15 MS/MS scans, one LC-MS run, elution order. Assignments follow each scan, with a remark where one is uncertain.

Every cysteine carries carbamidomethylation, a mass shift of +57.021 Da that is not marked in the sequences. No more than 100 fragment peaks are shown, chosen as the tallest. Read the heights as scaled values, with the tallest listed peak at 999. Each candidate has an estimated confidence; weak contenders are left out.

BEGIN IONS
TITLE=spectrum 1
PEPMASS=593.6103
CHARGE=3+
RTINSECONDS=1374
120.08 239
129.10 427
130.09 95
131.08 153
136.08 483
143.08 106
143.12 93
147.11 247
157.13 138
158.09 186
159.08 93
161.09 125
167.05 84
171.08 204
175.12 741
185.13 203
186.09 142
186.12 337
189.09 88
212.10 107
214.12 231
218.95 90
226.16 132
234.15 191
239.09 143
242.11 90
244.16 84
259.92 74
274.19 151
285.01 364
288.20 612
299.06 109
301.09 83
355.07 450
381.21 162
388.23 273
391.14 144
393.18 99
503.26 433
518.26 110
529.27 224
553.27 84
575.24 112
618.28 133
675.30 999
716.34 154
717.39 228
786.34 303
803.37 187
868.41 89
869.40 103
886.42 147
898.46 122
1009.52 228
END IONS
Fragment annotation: SA-28 internal 131.08; immonium Y 136.08; y1-17 158.09; SA internal 159.08; a2 161.09; b2-18 171.08; y1 175.12; QG internal 186.09; NV-28 internal 186.12; b2 189.09; NV internal 214.12; b3-18 242.11; y2 274.19; y3 388.23; y7-18^2 393.18; y4 503.26; b6 553.27; y5 618.28; y6 675.30; b7 716.34; y7-17 786.34; y7 803.37
Candidate: STAVHGYTSAQGDDNVR via the M+1 peak, probability 99%
Cleavages seen: 10 of 16
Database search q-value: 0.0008
Order not shown by the fragments: S1-T2, A3-G6, T8-A10

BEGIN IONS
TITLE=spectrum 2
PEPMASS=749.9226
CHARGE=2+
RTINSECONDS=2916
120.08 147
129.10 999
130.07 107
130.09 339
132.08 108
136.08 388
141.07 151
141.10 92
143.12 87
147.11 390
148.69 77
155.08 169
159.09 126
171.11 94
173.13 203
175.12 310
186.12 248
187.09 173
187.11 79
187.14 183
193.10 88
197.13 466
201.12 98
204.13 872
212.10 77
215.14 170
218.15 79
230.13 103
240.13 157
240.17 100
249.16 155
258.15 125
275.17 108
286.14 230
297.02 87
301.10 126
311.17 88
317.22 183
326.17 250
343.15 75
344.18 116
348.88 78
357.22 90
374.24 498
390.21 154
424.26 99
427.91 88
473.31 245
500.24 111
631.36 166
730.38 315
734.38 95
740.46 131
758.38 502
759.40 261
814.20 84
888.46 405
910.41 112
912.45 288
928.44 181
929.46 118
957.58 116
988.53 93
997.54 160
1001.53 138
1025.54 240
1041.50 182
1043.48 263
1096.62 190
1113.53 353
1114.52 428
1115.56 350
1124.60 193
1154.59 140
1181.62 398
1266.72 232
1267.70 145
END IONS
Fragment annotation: y1-18 129.10; y1-17 130.09; y1 147.11; y2-18 186.12; y2-17 187.11; y2 204.13; NVP internal 311.17; y3 317.22; y4-17 357.22; y4 374.24; y5 473.31; a7 730.38; y8 740.46; b7 758.38; b9 912.45; a10 997.54; b10 1025.54; b11 1124.60; b12 1181.62
Candidate: RASTENVPGIVGIGK via the M+1 peak, probability 99%
Cleavages seen: 7 of 14
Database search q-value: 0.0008
Order not shown by the fragments: R1-V7, P8-G9

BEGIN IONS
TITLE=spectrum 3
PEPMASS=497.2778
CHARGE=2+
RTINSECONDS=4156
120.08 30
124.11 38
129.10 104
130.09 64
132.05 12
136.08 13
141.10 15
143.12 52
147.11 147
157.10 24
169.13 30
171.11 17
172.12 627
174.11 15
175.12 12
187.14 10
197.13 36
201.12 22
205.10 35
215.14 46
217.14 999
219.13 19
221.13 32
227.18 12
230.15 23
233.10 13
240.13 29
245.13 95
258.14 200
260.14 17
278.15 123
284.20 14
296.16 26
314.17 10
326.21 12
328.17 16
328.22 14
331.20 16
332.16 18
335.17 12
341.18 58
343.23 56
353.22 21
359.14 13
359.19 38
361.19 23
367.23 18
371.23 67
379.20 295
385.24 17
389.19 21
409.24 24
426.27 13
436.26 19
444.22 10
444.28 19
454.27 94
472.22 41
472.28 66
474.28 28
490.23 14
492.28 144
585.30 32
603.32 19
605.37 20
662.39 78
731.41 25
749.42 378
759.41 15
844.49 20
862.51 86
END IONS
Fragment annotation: y1-18 129.10; y1-17 130.09; GI-28 internal 143.12; y1 147.11; GI internal 171.11; IT-28 internal 187.14; IT-18 internal 197.13; LS internal 201.12; TM-28 internal 205.10; IT internal 215.14; a2 217.14; II internal 227.18; TM internal 233.10; LSG-18 internal 240.13; b2 245.13; LSG internal 258.14; y2-18 260.14; y2 278.15; GII internal 284.20; IIT internal 328.22; b3 332.16; y3-18 361.19; LSGI internal 371.23; y3 379.20; GIIT internal 385.24; b4 389.19; y4-18 474.28; y4 492.28; y5 605.37; y6 662.39; y7-18 731.41; y7 749.42; y8-18 844.49; y8 862.51
Candidate: MLSGIITMK, probability 99%
Precursor error: +1.2 ppm
Cleavages seen: 8 of 8
Order not shown by the fragments: none

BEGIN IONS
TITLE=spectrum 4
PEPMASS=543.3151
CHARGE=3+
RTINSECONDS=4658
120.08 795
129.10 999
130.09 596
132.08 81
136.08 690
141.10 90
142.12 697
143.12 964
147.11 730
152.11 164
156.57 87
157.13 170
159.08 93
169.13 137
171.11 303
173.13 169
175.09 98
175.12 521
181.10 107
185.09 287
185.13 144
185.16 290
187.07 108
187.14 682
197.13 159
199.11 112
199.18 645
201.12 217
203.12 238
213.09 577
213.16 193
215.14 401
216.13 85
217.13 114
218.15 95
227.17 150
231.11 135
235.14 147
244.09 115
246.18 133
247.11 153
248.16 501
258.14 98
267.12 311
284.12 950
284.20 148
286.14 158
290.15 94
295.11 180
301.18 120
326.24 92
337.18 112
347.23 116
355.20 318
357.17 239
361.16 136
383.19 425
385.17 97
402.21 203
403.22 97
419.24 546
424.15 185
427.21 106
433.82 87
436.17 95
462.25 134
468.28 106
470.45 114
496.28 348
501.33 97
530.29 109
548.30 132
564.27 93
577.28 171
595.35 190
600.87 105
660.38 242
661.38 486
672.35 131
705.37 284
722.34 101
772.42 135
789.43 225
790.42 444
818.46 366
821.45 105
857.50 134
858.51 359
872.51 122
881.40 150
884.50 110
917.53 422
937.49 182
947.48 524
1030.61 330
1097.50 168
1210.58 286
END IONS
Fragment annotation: y1-18 129.10; y1-17 130.09; y1 147.11; a2 187.14; b2-18 197.13; b2 215.14; y2 246.18; a3 284.20; y3 347.23; b4 427.21; y4 462.25; y5 577.28; y11^2 600.87; y6 705.37; y7 818.46; y8 917.53; y9 1030.61
Candidate: ITPDAVLVIKDDTVK via the M+1 peak, probability 99%
Cleavages seen: 11 of 14
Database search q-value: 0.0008
Order not shown by the fragments: I1-T2, P3-D4, A5-V6

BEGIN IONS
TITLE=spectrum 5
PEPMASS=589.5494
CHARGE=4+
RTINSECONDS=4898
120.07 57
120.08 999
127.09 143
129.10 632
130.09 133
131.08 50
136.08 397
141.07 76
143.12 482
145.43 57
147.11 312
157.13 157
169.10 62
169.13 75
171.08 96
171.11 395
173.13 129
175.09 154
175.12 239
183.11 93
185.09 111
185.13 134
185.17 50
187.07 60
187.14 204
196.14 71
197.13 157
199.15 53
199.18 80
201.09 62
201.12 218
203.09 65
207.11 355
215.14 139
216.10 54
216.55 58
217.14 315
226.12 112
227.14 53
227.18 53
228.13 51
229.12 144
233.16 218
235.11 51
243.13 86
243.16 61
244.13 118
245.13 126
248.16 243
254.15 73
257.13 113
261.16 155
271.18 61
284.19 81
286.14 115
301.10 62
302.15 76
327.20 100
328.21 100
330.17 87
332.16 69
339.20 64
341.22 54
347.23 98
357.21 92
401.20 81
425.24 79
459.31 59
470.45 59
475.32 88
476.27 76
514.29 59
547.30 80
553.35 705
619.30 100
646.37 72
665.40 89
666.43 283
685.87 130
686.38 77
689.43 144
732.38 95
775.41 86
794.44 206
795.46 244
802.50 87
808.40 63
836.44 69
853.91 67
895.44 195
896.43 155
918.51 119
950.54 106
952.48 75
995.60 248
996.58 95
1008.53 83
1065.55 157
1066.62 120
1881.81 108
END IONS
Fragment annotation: immonium F 120.08; y1-18 129.10; y1-17 130.09; a2 143.12; y1 147.11; b2 171.11; GSA internal 216.10; y2 248.16; b3 302.15; MLS internal 332.16; y3 347.23; y4 475.32; y13^2 685.87; y6 689.43; y7 802.50
Candidate: VAMLSFSTM[Oxidation]GSASHELVDKVTK via the M+1 peak, probability 85%
Cleavages seen: 9 of 21
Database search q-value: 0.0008
Order not shown by the fragments: V1-A2, L4-M9, G10-E15, V17-D18

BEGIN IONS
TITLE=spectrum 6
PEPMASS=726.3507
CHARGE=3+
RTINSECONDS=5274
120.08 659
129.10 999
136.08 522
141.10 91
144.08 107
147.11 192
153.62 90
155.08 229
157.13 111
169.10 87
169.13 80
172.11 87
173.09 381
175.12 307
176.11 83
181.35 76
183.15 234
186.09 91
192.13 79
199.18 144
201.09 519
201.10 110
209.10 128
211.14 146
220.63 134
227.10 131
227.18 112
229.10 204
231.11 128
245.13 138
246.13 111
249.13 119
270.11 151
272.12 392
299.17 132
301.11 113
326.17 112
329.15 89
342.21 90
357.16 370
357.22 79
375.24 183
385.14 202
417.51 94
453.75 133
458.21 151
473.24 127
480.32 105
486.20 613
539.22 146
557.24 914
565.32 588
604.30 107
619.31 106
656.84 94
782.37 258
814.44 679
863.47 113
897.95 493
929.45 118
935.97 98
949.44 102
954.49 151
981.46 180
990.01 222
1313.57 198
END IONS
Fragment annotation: immonium F 120.08; immonium Y 136.08; y1 175.12; y5 565.32; y7 782.37; b7 863.47; y8 929.45; y12 1313.57
Candidate: KYDLLMVPGDDFGCPGHVR via the M+1 peak, probability 75%

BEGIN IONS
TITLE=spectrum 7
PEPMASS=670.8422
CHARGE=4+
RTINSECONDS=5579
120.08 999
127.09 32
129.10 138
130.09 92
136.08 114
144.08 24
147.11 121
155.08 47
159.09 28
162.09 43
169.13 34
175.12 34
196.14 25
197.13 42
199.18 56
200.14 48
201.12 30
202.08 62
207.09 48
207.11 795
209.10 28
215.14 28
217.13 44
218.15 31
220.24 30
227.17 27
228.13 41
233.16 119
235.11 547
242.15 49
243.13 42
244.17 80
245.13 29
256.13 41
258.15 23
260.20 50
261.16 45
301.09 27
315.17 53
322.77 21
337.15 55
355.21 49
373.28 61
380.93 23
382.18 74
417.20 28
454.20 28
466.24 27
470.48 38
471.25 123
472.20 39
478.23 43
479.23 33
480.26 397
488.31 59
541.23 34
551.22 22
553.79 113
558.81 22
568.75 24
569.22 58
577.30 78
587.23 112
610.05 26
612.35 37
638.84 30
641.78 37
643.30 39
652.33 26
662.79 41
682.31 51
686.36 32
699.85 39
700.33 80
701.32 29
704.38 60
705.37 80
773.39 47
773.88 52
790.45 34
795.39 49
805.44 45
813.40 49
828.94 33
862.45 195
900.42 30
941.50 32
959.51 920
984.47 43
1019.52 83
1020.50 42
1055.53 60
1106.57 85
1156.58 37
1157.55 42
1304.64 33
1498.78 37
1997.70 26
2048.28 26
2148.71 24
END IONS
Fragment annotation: immonium F 120.08; y1-18 129.10; y1-17 130.09; immonium Y 136.08; y1 147.11; y4^3 162.09; y2-18 200.14; y2-17 201.12; y2 218.15; b2 258.15; b3 315.17; y3 355.21; y4-18 466.24; b4 478.23; b5 577.30; y5 612.35; y11^2 643.30; y12^2 699.85; b6 705.37; y13^2 773.39; y13^2 iso1 773.88; y8 984.47; b9 1019.52; y9 1055.53; y10 1156.58
Candidate: KEGYVQISNIFLETAENEKEHAK via the M+3 peak, probability 75%; alternatively KEGYVQISN[Deamidated]IFLETAENEKEHAK via the M+2 peak, probability 25%
The 1 Da shift has two readings: isotope or deamidation.

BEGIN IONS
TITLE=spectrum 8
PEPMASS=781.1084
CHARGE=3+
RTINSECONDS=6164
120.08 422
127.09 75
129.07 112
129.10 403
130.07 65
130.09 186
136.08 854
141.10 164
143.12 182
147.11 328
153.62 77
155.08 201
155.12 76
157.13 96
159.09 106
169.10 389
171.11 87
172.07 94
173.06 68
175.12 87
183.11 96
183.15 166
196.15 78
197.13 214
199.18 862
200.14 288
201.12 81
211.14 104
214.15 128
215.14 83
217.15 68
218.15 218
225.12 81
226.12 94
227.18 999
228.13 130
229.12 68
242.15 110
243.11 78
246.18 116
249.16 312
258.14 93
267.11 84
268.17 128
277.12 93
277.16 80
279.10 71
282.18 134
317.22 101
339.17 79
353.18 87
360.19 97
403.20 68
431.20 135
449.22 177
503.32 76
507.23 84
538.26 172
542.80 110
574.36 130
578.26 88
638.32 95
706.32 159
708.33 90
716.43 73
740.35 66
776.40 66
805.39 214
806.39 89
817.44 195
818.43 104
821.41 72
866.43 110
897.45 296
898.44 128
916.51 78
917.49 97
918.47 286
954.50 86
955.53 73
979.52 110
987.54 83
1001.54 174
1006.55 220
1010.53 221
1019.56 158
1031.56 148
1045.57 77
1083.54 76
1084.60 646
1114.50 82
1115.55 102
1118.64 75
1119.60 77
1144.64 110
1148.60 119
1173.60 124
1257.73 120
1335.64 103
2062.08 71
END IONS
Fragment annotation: y1-18 129.10; y1-17 130.09; y1 147.11; a2 199.18; b2 227.18; y2 246.18; TGV internal 258.14; PAV internal 268.17; IPA internal 282.18; y5 503.32; y11^2 542.80; y6 574.36; PN[Deamidated]VHE internal 578.26; PN[Deamidated]VHEQ internal 706.32; y8 817.44; y9 916.51; b8 917.49; y10 987.54; y19^2 1001.54; b9 1045.57; y11 1084.60; b10 1144.64; b11 1257.73
Candidate: LLLPN[Deamidated]VHEQVIPAVNEATGVVK, probability 90%
Precursor error: -0.8 ppm
Cleavages seen: 13 of 21
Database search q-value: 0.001
Order not shown by the fragments: P4-E8, N15-E16, T18-V20

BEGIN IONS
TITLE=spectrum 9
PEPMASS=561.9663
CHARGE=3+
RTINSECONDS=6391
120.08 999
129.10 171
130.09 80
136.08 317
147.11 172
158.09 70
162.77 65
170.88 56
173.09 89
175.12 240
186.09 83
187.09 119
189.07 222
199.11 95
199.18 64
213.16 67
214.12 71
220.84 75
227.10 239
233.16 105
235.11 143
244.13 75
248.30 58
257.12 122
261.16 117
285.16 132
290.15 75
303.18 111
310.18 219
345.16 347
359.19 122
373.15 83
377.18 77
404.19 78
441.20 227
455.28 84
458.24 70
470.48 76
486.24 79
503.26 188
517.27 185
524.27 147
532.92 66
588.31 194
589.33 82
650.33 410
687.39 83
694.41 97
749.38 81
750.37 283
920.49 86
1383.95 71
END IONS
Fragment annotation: immonium F 120.08; y1-18 129.10; y1-17 130.09; immonium Y 136.08; y1 147.11; b2 214.12; NAA internal 257.12; b3 285.16; AAF internal 290.15; y2 310.18; NAAF internal 404.19; PEVD internal 441.20; b5-17 486.24; b5 503.26; y4 524.27; y6 750.37
Candidate: VNAAFIFVAPEVDYK via the M+1 peak, probability 99%
Cleavages seen: 7 of 14
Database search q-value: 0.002
Order not shown by the fragments: V1-N2, A4-F5, I6-A9, P10-E11, V12-D13

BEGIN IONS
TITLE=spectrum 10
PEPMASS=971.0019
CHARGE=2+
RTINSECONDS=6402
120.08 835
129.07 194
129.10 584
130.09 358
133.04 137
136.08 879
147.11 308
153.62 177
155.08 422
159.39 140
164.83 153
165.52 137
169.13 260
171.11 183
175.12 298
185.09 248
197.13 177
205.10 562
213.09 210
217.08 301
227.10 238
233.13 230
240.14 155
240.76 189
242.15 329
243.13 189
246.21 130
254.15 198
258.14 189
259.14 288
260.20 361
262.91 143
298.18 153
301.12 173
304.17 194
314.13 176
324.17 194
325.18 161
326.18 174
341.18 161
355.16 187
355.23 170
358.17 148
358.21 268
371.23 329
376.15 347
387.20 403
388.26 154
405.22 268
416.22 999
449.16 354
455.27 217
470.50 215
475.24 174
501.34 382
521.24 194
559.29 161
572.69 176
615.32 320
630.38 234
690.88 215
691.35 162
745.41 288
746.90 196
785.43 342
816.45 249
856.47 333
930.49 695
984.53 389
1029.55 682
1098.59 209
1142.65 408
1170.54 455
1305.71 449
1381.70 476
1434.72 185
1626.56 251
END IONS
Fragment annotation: immonium F 120.08; y1-18 129.10; y1-17 130.09; immonium Y 136.08; y1 147.11; b2 205.10; GVT-18 internal 240.14; GVT internal 258.14; y2 260.20; b3 304.17; LQI internal 355.23; y3-17 371.23; b4-18 387.20; y3 388.26; b4 405.22; y4 501.34; y5 630.38; y6 745.41; y7 816.45; y8 930.49; y9 1029.55; y10 1142.65; y11 1305.71
Candidate: FGVTTEYLVNADELQIK via the M+1 peak, probability 99%
Cleavages seen: 14 of 16
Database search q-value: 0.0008
Order not shown by the fragments: F1-G2, T5-E6

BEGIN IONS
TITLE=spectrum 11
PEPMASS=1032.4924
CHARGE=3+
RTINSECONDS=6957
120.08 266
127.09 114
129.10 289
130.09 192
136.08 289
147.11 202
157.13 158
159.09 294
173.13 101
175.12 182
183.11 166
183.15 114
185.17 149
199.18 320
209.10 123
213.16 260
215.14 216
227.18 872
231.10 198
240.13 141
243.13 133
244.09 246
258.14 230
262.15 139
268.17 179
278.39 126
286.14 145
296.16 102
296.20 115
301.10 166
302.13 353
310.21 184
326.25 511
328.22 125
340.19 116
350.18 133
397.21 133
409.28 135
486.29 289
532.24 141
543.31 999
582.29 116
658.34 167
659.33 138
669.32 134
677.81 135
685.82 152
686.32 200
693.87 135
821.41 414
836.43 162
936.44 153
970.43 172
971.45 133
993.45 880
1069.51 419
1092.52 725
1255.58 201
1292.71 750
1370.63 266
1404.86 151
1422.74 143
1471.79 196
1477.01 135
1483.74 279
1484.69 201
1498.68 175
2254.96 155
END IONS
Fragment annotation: immonium F 120.08; y1-18 129.10; y1-17 130.09; immonium Y 136.08; y1 147.11; y2-18 258.14; GPL internal 268.17; TEA internal 302.13; PLE internal 340.19; GPLE internal 397.21; y4 486.29; y5 543.31; y6 658.34; b13^2 685.82; b13^2 iso1 686.32; y7 821.41; y8 936.44; b9 970.43; y9 993.45; b10 1069.51; y10 1092.52; y11 1255.58; b13 1370.63; b14 1483.74; y13 1498.68
Candidate: GNNFTGHELVTEAIIDQYVGDYDGPLEK via the M+1 peak, probability 99%
Cleavages seen: 14 of 27
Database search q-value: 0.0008
Order not shown by the fragments: G1-L9, T11-A13, D16-Q17, P25-E27

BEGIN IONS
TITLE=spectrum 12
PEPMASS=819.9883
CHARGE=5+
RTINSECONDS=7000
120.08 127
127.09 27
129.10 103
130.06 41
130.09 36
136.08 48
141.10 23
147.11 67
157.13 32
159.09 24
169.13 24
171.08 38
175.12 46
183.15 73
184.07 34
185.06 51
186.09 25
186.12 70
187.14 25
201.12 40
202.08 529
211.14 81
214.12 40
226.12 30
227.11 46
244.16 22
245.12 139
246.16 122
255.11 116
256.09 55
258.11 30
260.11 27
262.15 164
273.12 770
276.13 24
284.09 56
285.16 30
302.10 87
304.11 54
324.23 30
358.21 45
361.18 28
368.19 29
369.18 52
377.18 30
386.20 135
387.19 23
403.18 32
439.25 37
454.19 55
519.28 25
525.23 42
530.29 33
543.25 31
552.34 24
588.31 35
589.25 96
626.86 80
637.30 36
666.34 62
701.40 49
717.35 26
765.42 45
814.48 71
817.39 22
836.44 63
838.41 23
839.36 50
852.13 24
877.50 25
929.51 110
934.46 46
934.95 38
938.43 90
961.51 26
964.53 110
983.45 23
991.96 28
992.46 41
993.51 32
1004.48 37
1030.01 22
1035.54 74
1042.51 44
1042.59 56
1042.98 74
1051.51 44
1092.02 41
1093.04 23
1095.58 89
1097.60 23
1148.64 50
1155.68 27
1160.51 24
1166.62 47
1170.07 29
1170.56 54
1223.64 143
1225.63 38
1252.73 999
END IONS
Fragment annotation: immonium Y 136.08; immonium W 159.09; y1 175.12; a2 186.12; b2 214.12; y2-17 245.12; y2 262.15; y3 377.18; y5 589.25; y6 717.35; b7 839.36; y17^2 934.46; b8 938.43; y18-17^2 983.45; y18^2 991.96; y18^2 iso1 992.46; y8 993.51; b9 1051.51; y20^2 1092.02; y22^2 1170.07; y22^2 iso1 1170.56
Candidate: NVMGHNWVLSTAADMQGVVTDGMASGLDKDYLKPDDSR via the M+2 peak, probability 90%
Cleavages seen: 14 of 37
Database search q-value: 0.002
Order not shown by the fragments: N1-V2, M3-W7, S10-Q16, G17-V18, V19-T20, G22-D30, Y31-L32, P34-D35

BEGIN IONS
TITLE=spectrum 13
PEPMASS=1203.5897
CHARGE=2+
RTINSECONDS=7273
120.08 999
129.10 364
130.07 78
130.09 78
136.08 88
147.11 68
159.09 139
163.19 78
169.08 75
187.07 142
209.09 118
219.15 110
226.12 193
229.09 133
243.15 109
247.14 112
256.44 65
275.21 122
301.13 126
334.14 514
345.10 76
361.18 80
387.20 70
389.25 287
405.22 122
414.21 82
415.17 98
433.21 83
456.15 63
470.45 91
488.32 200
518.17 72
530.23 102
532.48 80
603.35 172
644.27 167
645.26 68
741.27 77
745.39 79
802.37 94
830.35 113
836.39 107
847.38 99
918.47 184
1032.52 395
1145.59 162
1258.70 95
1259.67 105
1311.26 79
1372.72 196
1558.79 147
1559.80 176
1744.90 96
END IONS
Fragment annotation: immonium F 120.08; y1-18 129.10; y1-17 130.09; y1 147.11; immonium W 159.09; b2 187.07; FV-28 internal 219.15; NN internal 229.09; NK internal 243.15; FV internal 247.14; y2 275.21; NW internal 301.13; b3 334.14; y3 389.25; a4 405.22; WNL internal 414.21; NNW internal 415.17; b4 433.21; y4 488.32; b5-17 530.23; y5 603.35; b6-17 644.27; b7-17 830.35; b7 847.38; y7 918.47; y8 1032.52; y9 1145.59; y10 1258.70; y11 1372.72; y12 1558.79; y12 iso1 1559.80; y13 1744.90
Candidate: ADFVNNWWNLINWEDVNKK via the M+1 peak, probability 99%
Cleavages seen: 15 of 18
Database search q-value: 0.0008
Order not shown by the fragments: A1-D2, W13-E14

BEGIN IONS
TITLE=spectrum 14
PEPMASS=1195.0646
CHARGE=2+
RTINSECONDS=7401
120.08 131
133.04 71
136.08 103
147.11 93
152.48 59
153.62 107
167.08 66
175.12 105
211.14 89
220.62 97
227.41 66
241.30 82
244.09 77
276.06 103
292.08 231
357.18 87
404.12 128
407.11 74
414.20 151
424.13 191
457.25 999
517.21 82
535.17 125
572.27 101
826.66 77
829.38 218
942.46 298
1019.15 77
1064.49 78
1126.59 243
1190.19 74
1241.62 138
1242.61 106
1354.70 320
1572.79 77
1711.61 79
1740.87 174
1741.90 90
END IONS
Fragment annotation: immonium C(cam) 133.04; y1 175.12; DQ internal 244.09; CD internal 276.06; b2 292.08; DQI internal 357.18; CDQ internal 404.12; b3 407.11; y4 457.25; CDQI internal 517.21; b4 535.17; y5 572.27; y7 829.38; y8 942.46; y10 1126.59; y11 1241.62; y12 1354.70; y16 1740.87
Candidate: MCDQISDAILDAILEQDPQGR via the M+1 peak, probability 99%
Cleavages seen: 12 of 20
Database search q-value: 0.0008
Order not shown by the fragments: M1-C2, S6-I9, A12-I13, E15-Q16, P18-G20

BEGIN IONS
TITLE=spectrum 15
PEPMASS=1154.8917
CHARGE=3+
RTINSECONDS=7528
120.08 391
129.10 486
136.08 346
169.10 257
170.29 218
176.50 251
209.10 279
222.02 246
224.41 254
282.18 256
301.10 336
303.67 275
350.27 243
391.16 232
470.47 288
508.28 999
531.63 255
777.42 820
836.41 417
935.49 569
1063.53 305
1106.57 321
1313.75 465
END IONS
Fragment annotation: immonium F 120.08; y1-18 129.10; immonium Y 136.08; AP internal 169.10; y4 508.28; y7 777.42; y9 935.49; y11 1063.53; b10 1106.57
Candidate: LVTQLFGDTMMIANATGCSSIWGASAPATPYTK via the M+2 peak, probability 55%

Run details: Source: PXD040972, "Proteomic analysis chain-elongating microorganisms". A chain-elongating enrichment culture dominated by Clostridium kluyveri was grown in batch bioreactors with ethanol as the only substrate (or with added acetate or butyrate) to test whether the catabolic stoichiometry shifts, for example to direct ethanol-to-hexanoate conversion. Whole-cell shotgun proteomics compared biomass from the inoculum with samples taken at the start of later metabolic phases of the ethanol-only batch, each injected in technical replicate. Experimental condition: organism: Clostridium kluyveri-dominated enrichment culture; material: cell pellet; medium: mineral medium. Peptides were produced with trypsin as the protease. Mass spectrometer Q Exactive, fragmentation HCD.